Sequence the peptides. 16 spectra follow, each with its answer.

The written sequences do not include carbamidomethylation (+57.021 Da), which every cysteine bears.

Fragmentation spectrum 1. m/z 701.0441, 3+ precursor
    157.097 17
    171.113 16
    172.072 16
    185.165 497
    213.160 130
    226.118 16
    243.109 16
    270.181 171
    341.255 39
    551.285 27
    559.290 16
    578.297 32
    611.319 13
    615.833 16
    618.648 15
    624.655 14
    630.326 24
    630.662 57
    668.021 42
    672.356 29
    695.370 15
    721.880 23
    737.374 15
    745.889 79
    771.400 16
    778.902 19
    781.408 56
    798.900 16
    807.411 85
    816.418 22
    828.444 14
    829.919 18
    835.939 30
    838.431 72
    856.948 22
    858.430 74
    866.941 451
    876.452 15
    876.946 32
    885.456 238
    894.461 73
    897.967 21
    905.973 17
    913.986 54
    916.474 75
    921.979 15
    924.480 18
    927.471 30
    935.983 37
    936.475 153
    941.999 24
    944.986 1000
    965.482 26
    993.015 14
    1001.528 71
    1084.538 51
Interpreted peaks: y_7 at 876.452, y_9²⁺ +PQ at 551.285, y_11²⁺ +NK at 672.356, y_12²⁺ +F at 745.889, y_13²⁺ +A at 781.408, y_14²⁺ +N at 838.431, y_15²⁺ +G at 866.941, y_16²⁺ +V at 916.474, y_16³⁺ at 611.319, y_17²⁺ +G at 944.986, y_17³⁺ at 630.326, y_18²⁺ +I at 1001.528, y_18³⁺ at 668.021, b_2 +VI at 213.160, b_3 +G at 270.181, y_9-NH3 at 1084.538, y_12-NH3²⁺ at 737.374, y_14-NH3²⁺ at 829.919, y_17-H2O²⁺ at 935.983, y_17-NH3²⁺ at 936.475, y_18-NH3²⁺ at 993.015, a_2 at 185.165, parent-NH3³⁺ at 695.370, int. GV at 157.097, int. IG at 171.113, int. GN at 172.072, int. PQ at 226.118, int. GNA at 243.109
Suggested sequence: VIGVGNAFNKPQSRRELDT
Match probability: 99%
Also possible: none
Error: +1.4 ppm
Matched intensity: 75%
Residues whose order the peaks leave open: N9-K10, P11-Q12, S13-T19

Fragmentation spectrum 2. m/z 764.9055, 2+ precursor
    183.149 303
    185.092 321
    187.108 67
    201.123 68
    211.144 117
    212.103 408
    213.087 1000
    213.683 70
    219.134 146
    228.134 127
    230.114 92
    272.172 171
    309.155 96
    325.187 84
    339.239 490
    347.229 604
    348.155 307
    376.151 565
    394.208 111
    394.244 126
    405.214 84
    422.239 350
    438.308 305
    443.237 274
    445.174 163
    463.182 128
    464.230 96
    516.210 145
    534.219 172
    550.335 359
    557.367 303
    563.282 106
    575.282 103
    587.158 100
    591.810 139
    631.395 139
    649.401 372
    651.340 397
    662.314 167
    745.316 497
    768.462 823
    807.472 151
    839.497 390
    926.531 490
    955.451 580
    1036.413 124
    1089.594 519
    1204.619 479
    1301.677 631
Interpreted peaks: y_2 +VT at 219.134, y_3 +K at 347.229, y_5 +PI at 557.367, y_7 +PN at 768.462, y_8 +A at 839.497, y_9 +S at 926.531, y_10 +Y at 1089.594, y_11 +D at 1204.619, y_12 +P at 1301.677, y_12²⁺ at 651.340, b_3 +GGL at 228.134, b_4 +P at 325.187, y_2-H2O at 201.123, int. PNP at 309.155, int. PIK at 339.239, int. PDY at 376.151, int. PNPI at 422.239, int. PIKV at 438.308, int. PDYS at 463.182, int. PDYSA at 534.219, int. PNPIK at 550.335, int. PNPIKV at 649.401
Suggested sequence: GGLPDYSAPNPIKVT
Match probability: 99%
Also possible: none
Error: +2.1 ppm
Matched intensity: 57%
Residues whose order the peaks leave open: G1-L3, P9-N10, P11-I12, V14-T15

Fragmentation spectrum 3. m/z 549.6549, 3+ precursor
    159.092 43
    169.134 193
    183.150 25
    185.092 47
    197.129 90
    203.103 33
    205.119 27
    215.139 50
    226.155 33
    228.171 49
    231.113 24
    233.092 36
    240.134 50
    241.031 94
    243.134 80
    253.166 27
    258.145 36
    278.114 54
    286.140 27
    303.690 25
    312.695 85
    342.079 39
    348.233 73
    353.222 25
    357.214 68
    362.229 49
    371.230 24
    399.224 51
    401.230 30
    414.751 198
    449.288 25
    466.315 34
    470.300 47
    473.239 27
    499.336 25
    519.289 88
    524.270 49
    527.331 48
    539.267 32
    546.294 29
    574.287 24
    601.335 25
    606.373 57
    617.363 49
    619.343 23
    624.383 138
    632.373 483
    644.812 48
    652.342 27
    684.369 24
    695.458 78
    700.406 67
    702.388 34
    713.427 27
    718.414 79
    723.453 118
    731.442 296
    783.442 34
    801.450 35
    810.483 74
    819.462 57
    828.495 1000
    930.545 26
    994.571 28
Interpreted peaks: y_2 +VS at 205.119, y_5 +RAS at 519.289, y_6 +L at 632.373, y_7 +V at 731.442, y_8 +P at 828.495, y_8²⁺ at 414.751, b_2 +VK at 228.171, b_3 +E at 357.214, b_4 +L at 470.300, b_5 +F at 617.363, b_6 +T at 718.414, b_7 +T at 819.462, y_7-H2O at 713.427, y_8-H2O at 810.483, b_6-H2O at 700.406, b_7-H2O at 801.450, b_7-H2O²⁺ at 401.230, int. PV-CO at 169.134, int. TT-H2O at 185.092, int. PV at 197.129, int. TT at 203.103, int. EL-CO at 215.139, int. KE-H2O at 240.134, int. EL at 243.134, int. KE at 258.145, int. KEL at 371.230, int. TTPV at 399.224, int. PVLR at 466.315, int. PVLRAS at 624.383
Suggested sequence: VKELFTTPVLRASVS
Match probability: 99%
Also possible: none
Error: +1.6 ppm
Matched intensity: 71%
Residues whose order the peaks leave open: V1-K2, R11-S13, V14-S15

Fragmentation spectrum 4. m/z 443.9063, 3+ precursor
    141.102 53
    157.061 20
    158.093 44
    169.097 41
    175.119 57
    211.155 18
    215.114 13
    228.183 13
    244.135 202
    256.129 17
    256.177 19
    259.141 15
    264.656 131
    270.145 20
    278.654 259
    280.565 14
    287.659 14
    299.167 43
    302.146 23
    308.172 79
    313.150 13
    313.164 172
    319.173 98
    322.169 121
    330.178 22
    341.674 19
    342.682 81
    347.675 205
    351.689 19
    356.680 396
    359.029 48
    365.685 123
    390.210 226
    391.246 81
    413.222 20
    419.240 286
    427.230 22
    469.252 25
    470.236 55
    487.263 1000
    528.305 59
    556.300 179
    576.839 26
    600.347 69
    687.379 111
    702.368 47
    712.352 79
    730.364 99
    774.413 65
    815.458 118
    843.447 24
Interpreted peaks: y_1 +R at 175.119, y_3 +SG at 319.173, y_4 +A at 390.210, y_5 +P at 487.263, y_5²⁺ at 244.135, y_6 +L at 600.347, y_7 +S at 687.379, y_8 +S at 774.413, b_2 +RV at 256.177, b_3 +Y at 419.240, b_4 +H at 556.300, b_4²⁺ at 278.654, b_5²⁺ +S at 322.169, b_6 +S at 730.364, b_6²⁺ at 365.685, b_7 +L at 843.447, y_1-NH3 at 158.093, y_2-NH3 at 215.114, y_3-NH3 at 302.146, y_5-H2O at 469.252, y_5-NH3 at 470.236, b_5-H2O²⁺ at 313.164, b_6-H2O at 712.352, b_6-H2O²⁺ at 356.680, b_7-H2O²⁺ at 413.222, a_2 at 228.183, a_3 at 391.246, a_4 at 528.305, a_6 at 702.368, a_7 at 815.458, int. PA-CO at 141.102, int. PA at 169.097, int. PAS at 256.129, int. PASG at 313.150
Suggested sequence: RVYHSSLPASGR
Match probability: 99%
Also possible: none
Error: +1.6 ppm
Matched intensity: 84%
Residues whose order the peaks leave open: R1-V2, S10-G11

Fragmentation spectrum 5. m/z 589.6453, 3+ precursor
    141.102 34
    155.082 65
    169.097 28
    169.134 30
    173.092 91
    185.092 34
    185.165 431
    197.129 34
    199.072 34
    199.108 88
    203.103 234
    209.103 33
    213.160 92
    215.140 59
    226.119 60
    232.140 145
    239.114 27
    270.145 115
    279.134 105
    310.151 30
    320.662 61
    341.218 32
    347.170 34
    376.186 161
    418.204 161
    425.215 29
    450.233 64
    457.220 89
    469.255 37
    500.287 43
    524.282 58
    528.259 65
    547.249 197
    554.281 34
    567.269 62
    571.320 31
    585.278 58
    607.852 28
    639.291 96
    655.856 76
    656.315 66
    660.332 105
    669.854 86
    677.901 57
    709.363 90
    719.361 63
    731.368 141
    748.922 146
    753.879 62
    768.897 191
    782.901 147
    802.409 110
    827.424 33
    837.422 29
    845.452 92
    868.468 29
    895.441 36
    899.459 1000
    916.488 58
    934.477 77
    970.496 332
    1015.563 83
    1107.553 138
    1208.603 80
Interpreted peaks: y_2 +RG at 232.140, y_3 +D at 347.170, y_4 +A at 418.204, y_5 +E at 547.249, y_6 +L at 660.332, y_7 +A at 731.368, y_8 +A at 802.409, y_9 +P at 899.459, y_9²⁺ at 450.233, y_10 +A at 970.496, y_11 +H at 1107.553, y_11²⁺ at 554.281, y_12 +T at 1208.603, y_16²⁺ at 827.424, b_2 +LV at 213.160, b_3 +Q at 341.218, b_8 at 868.468, a_2 at 185.165, int. AP-CO at 141.102, int. AP at 169.097, int. HA at 209.103, int. TH at 239.114, int. THA at 310.151, int. AFTH at 457.220
Suggested sequence: LVQAFTHAPAALEADRG
Match probability: 99%
Also possible: none
Error: +1.7 ppm
Matched intensity: 53%
Residues whose order the peaks leave open: A4-F5, R16-G17

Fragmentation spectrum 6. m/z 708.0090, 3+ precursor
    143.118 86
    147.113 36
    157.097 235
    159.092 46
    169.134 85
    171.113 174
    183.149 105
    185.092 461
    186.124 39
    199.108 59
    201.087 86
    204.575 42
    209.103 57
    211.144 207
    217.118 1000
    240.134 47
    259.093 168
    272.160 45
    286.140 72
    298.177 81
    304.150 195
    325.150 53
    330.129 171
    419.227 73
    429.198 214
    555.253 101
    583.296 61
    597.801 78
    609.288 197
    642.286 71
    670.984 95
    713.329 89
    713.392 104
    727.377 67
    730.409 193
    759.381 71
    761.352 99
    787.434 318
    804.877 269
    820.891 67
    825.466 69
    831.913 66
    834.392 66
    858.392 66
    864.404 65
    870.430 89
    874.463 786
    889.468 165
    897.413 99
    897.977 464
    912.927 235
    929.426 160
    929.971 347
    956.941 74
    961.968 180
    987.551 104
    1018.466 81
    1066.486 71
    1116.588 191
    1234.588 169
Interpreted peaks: y_2 +PT at 217.118, y_3 +S at 304.150, y_9 at 858.392, y_10 +A at 929.426, y_11 +H at 1066.486, y_13 +PA at 1234.588, y_17²⁺ at 820.891, y_18²⁺ +S at 864.404, y_19²⁺ +P at 912.927, b_2 +IP at 211.144, b_3 +S at 298.177, y_2-H2O at 199.108, y_3-H2O at 286.140, b_9-H2O at 870.430, a_2 at 183.149
Suggested sequence: IPSPSSAFTPAHAATSSHASPT
Match probability: 90%
Also possible: none
Error: -3.5 ppm
Matched intensity: 29%
Residues whose order the peaks leave open: I1-P2, S6-T9, P10-A11, A14-A19, P21-T22

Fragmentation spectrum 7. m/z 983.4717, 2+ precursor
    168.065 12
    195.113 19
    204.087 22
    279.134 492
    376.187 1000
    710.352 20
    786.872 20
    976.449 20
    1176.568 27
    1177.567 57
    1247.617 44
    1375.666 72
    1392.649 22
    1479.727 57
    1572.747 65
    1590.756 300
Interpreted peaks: y_2 +PY at 279.134, y_3 +P at 376.187, b_7 at 710.352, b_9 +HE at 976.449, b_11 +SL at 1176.568, b_12 +A at 1247.617, b_14 +GA at 1375.666, b_16 +SQ at 1590.756, b_16-H2O at 1572.747, b_16-H2O²⁺ at 786.872, int. PP at 195.113
Suggested sequence: PTGPPPYHESLAGASQPPY
Match probability: 90%
Also possible: none
Error: +1.0 ppm
Matched intensity: 92%
Residues whose order the peaks leave open: P1-Y7, H8-E9, S10-L11, G13-A14, S15-Q16, P18-Y19

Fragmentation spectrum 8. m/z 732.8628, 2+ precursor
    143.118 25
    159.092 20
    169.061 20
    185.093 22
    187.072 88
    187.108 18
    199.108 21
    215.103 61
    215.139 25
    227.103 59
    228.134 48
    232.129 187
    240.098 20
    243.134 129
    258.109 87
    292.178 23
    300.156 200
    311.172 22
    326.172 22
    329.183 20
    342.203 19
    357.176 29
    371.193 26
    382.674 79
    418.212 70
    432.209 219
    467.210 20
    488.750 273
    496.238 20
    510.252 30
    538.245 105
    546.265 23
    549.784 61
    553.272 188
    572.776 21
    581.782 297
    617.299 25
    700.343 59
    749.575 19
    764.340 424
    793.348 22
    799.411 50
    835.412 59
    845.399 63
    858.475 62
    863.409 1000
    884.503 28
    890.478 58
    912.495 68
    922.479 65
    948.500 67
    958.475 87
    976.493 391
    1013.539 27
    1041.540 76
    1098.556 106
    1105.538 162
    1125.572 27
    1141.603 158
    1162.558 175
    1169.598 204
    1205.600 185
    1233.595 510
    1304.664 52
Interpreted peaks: y_2 +VN at 232.129, b_3 +RYM[+15.9949] at 467.210, b_4 +A at 538.245, b_6 +PE at 764.340, b_6²⁺ at 382.674, b_7 +V at 863.409, b_7²⁺ at 432.209, b_8 +L at 976.493, b_8²⁺ at 488.750, b_9 +E at 1105.538, b_9²⁺ at 553.272, b_10 +G at 1162.558, b_10²⁺ at 581.782, b_11 +A at 1233.595, b_11²⁺ at 617.299, y_2-NH3 at 215.103, b_6-CH4SO at 700.343, b_7-CH4SO at 799.411, b_7-H2O at 845.399, b_8-CH4SO at 912.495, b_8-H2O at 958.475, b_9-CH4SO at 1041.540, b_10-CH4SO at 1098.556, b_10-H2O²⁺ at 572.776, b_11-CH4SO at 1169.598, a_2 at 292.178, a_4 at 510.252, a_7 at 835.412, a_8 at 948.500, a_11 at 1205.600, int. EG-H2O at 169.061, int. EG at 187.072, int. PE-CO at 199.108, int. LE-CO at 215.139, int. PE at 227.103, int. GAV at 228.134, int. EGA-H2O at 240.098, int. LE at 243.134, int. EGA at 258.109, int. LEG at 300.156, int. PEV at 326.172, int. EVL at 342.203, int. EGAV at 357.176, int. LEGA at 371.193
Suggested sequence: RYM[+15.9949]APEVLEGAVN
Match probability: 99%
Also possible: none
Error: +2.2 ppm
Matched intensity: 88%
Residues whose order the peaks leave open: R1-M3, P5-E6, V12-N13

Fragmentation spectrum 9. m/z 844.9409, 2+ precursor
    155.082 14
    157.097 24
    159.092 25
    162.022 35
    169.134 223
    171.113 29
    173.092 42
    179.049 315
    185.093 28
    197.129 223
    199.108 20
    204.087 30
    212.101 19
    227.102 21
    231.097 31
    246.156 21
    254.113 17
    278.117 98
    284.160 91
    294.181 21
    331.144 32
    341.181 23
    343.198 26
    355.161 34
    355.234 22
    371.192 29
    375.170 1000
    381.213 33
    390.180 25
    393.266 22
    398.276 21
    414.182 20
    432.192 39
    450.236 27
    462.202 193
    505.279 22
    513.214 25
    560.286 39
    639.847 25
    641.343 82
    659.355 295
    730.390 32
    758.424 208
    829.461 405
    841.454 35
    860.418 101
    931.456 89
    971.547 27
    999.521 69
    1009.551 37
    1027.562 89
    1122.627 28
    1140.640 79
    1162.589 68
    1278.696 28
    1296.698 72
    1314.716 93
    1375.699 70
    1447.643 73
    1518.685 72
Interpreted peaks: y_1 +C at 179.049, y_2 +V at 278.117, y_3 +P at 375.170, y_4 +S at 462.202, y_8 at 860.418, y_9 +A at 931.456, b_2 +VA at 171.113, b_3 +C at 331.144, b_4 +T at 432.192, b_5 +K at 560.286, b_6 +V at 659.355, b_7 +V at 758.424, b_8 +A at 829.461, b_10 +PT at 1027.562, b_11 +I at 1140.640, b_13 +SS at 1314.716, b_4-H2O at 414.182, b_6-H2O at 641.343, b_10-H2O at 1009.551, b_10-H2O²⁺ at 505.279, b_11-H2O at 1122.627, b_13-H2O at 1296.698, int. SP-CO at 157.097, int. PV-CO at 169.134, int. SP at 185.093, int. PV at 197.129, int. PT at 199.108, int. SPV at 284.160, int. SSPV at 371.192, int. CTK at 390.180, int. KVVA at 398.276
Suggested sequence: VACTKVVAPTISSPVC
Match probability: 99%
Also possible: none
Error: +2.1 ppm
Matched intensity: 80%
Residues whose order the peaks leave open: V1-A2, P9-T10

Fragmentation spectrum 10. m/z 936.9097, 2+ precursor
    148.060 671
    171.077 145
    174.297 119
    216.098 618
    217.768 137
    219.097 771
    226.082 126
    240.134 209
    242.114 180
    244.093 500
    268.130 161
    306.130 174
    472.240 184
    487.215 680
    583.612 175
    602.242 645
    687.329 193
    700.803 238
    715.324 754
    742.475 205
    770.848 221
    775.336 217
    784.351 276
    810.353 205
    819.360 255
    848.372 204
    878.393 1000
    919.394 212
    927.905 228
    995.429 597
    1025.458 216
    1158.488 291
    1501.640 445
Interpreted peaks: y_1 +E at 148.060, y_2 +A at 219.097, y_3 +S at 306.130, y_10 at 995.429, y_11 +Y at 1158.488, y_14 +DDL at 1501.640, b_2 +NE at 244.093, b_4 +KD at 487.215, b_5 +D at 602.242, b_6 +L at 715.324, b_7 +Y at 878.393, b_14²⁺ at 784.351, b_2-H2O at 226.082, b_14-H2O²⁺ at 775.336, b_15-NH3²⁺ at 819.360, a_2 at 216.098, a_6 at 687.329, parent-H2O²⁺ at 927.905, int. KDDL at 472.240
Suggested sequence: NEKDDLYKDSSGNTSAE
Match probability: 99%
Also possible: none
Error: +1.5 ppm
Matched intensity: 77%
Residues whose order the peaks leave open: N1-E2, K8-T14

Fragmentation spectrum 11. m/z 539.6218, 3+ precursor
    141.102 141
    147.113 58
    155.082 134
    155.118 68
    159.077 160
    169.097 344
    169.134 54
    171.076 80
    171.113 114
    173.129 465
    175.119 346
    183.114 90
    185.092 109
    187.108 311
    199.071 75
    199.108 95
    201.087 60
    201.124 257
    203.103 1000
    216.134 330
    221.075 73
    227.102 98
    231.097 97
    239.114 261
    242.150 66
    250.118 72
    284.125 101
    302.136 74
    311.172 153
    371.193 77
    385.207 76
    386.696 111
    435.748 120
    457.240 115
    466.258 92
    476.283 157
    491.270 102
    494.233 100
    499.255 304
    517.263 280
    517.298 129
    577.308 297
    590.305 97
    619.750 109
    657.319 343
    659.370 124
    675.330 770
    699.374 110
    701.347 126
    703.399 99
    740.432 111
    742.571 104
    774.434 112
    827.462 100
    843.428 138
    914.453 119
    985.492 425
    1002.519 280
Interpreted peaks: y_2 +SP at 203.103, y_7 at 703.399, y_8 +A at 774.434, b_2 +SA at 159.077, b_7 at 675.330, b_8²⁺ +P at 386.696, b_9 +A at 843.428, b_10 +A at 914.453, b_11 +A at 985.492, y_2-H2O at 185.092, y_9-H2O at 827.462, b_5-H2O at 457.240, b_7-H2O at 657.319, b_15-NH3²⁺ at 699.374, int. TEA-H2O at 284.125, int. TEA at 302.136, int. APAA at 311.172
Suggested sequence: SASKTEAPAAAKSLTSP
Match probability: 90%
Also possible: none
Error: +1.1 ppm
Matched intensity: 39%
Residues whose order the peaks leave open: S1-A2, S3-A7, K12-T15, S16-P17

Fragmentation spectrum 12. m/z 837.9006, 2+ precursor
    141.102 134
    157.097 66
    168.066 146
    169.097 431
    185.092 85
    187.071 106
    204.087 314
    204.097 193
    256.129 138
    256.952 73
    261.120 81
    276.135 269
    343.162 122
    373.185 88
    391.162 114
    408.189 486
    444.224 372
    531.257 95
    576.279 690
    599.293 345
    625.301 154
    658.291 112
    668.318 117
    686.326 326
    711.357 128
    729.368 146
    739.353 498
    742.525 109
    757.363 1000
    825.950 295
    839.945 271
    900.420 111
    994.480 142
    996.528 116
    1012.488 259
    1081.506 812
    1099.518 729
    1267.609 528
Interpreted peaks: y_2 +AN at 204.097, y_3 +G at 261.120, y_4 +F at 408.189, y_6 +PA at 576.279, b_6 at 599.293, b_7 +S at 686.326, b_8 +A at 757.363, b_11 +PSA at 1012.488, b_12 +S at 1099.518, b_14 +PA at 1267.609, y_2-NH3 at 187.071, y_4-NH3 at 391.162, y_10-H2O at 900.420, b_5-H2O at 444.224, b_7-H2O at 668.318, b_8-H2O at 739.353, b_11-H2O at 994.480, b_12-H2O at 1081.506, b_14-H2O²⁺ at 625.301, a_8 at 729.368, int. AP-CO at 141.102, int. PS-CO at 157.097, int. AP at 169.097, int. PS at 185.092, int. SAP at 256.129, int. AFG at 276.135, int. SAPS at 343.162, int. PAFG at 373.185
Suggested sequence: VFGTGHSAPSASPAFGAN
Match probability: 90%
Also possible: none
Error: +4.1 ppm
Matched intensity: 84%
Residues whose order the peaks leave open: V1-H6, P9-A11, P13-A14, A17-N18

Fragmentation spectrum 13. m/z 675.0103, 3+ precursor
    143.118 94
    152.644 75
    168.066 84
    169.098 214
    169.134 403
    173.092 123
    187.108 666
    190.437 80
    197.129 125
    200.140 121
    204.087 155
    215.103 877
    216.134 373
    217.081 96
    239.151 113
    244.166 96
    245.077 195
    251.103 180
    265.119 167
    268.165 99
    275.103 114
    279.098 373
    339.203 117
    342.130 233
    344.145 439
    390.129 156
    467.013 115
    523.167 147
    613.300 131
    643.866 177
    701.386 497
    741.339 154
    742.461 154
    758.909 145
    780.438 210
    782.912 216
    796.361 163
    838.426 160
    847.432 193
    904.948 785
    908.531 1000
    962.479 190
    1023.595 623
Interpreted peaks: y_2 +KP at 244.166, y_9 at 1023.595, y_13²⁺ at 758.909, y_16²⁺ +DEY at 962.479, b_2 +VD at 215.103, b_3 +E at 344.145, a_2 at 187.108, int. PIQ at 339.203, int. DEYD at 523.167
Suggested sequence: VDEYDYSKPIQGQQKKP
Match probability: 90%
Also possible: none
Error: +1.6 ppm
Matched intensity: 30%
Residues whose order the peaks leave open: D5-K8, P9-K15, K16-P17

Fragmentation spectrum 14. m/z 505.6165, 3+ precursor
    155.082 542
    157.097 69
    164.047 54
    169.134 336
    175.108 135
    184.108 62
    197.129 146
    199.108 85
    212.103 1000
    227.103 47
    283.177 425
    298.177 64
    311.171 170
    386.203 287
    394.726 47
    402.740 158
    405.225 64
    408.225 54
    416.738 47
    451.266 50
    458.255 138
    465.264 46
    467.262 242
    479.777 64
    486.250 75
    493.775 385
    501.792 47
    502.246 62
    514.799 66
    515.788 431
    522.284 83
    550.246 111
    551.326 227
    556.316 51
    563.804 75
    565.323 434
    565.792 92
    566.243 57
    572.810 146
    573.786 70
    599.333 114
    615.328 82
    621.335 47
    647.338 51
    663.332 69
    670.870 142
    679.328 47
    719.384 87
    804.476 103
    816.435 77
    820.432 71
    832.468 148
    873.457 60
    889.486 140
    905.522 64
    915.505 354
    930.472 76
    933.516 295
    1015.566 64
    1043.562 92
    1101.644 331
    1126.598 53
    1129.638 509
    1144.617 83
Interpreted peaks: y_2 +VG at 175.108, y_5 +PGG at 386.203, b_6 at 719.384, b_7 +I at 832.468, b_7²⁺ at 416.738, b_8 +T at 933.516, b_8²⁺ at 467.262, b_9²⁺ +P at 515.788, b_10 +V at 1129.638, b_10²⁺ at 565.323, b_13²⁺ +PGG at 670.870, y_2-H2O at 157.097, b_7-NH3²⁺ at 408.225, b_8-H2O at 915.505, b_8-H2O²⁺ at 458.255, b_10-H2O²⁺ at 556.316, a_7 at 804.476, a_8 at 905.522, a_10 at 1101.644, int. PGG at 212.103, int. TPV at 298.177, int. VPGG at 311.171
Suggested sequence: KERASFITPVPGGVG
Match probability: 90%
Also possible: none
Error: +1.6 ppm
Matched intensity: 52%
Residues whose order the peaks leave open: K1-F6, P11-G13, V14-G15

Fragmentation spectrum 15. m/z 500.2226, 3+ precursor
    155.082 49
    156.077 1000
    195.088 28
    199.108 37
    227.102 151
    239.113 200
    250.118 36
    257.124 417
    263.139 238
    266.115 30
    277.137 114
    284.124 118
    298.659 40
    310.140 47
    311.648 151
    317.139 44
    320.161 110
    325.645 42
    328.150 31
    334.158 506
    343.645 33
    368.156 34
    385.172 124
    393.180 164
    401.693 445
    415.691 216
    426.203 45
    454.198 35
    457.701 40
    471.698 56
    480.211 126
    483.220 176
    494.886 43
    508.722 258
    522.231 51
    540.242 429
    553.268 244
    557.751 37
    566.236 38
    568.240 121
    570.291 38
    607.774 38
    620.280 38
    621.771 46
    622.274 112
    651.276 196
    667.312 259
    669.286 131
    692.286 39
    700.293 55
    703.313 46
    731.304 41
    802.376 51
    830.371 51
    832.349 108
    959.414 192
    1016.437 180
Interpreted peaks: y_1 +H at 156.077, y_2 +T at 257.124, y_4 +PE at 483.220, y_5 +G at 540.242, y_6 +E at 669.286, y_7 +Y at 832.349, y_10²⁺ +RHN at 620.280, y_11²⁺ +C at 700.293, b_4 at 553.268, b_4²⁺ at 277.137, b_5 +N at 667.312, b_5²⁺ at 334.158, b_6 +Y at 830.371, b_6²⁺ at 415.691, b_7 +E at 959.414, b_7²⁺ at 480.211, b_8 +G at 1016.437, b_8²⁺ at 508.722, b_10²⁺ +PE at 621.771, y_2-H2O at 239.113, y_3-H2O at 368.156, y_5-H2O at 522.231, y_6-H2O at 651.276, b_5-NH3²⁺ at 325.645, b_7-NH3²⁺ at 471.698, a_6 at 802.376, int. GP at 155.082, int. PE-CO at 199.108, int. PE at 227.102, int. EGP-H2O at 266.115, int. EGP at 284.124, int. PET-H2O at 310.140, int. CR at 317.139, int. PET at 328.150, int. GPET at 385.172, int. CRH at 454.198, int. CRHN at 568.240
Suggested sequence: VCRHNYEGPETH
Match probability: 99%
Also possible: none
Error: +2.7 ppm
Matched intensity: 77%
Residues whose order the peaks leave open: R3-H4, P9-E10

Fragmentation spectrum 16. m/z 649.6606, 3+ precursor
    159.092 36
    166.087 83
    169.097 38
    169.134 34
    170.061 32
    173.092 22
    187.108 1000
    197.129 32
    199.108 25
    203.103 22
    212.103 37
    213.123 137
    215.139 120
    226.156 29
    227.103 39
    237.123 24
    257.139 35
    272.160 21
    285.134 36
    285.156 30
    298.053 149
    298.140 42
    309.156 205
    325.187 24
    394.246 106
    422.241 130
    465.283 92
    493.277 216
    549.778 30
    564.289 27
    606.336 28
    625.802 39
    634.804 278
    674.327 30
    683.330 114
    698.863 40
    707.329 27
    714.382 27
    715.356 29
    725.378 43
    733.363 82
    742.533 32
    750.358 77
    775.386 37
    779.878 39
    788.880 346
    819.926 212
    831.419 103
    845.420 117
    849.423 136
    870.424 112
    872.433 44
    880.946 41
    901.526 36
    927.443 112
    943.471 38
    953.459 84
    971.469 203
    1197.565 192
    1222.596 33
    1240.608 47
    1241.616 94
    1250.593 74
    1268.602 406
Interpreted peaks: y_2 +PA at 187.108, b_6 at 733.363, b_7 +H at 870.424, b_8 +T at 971.469, b_10 +PE at 1197.565, b_11 +A at 1268.602, b_11²⁺ at 634.804, b_12²⁺ +P at 683.330, b_14²⁺ +PN at 788.880, b_15²⁺ +L at 845.420, b_16²⁺ +A at 880.946, y_2-H2O at 169.097, b_5-NH3²⁺ at 285.134, b_6-H2O at 715.356, b_8-H2O at 953.459, b_11-H2O at 1250.593, b_11-H2O²⁺ at 625.802, b_12-H2O²⁺ at 674.327, b_14-H2O²⁺ at 779.878, b_16-NH3²⁺ at 872.433, a_8 at 943.471, a_11 at 1240.608, int. AT at 173.092, int. TP at 199.108, int. PN at 212.103, int. PE at 227.103, int. PEA at 298.140, int. PPN at 309.156, int. PNL at 325.187, int. PPNL at 422.241, int. PPNLA at 493.277
Suggested sequence: EQRATFHTPEAPPNLAPA
Match probability: 99%
Also possible: none
Error: -2.4 ppm
Matched intensity: 67%
Residues whose order the peaks leave open: E1-F6, P9-E10, P13-N14, P17-A18

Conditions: Enzyme field: none; sample not digested. The data come from Q Exactive.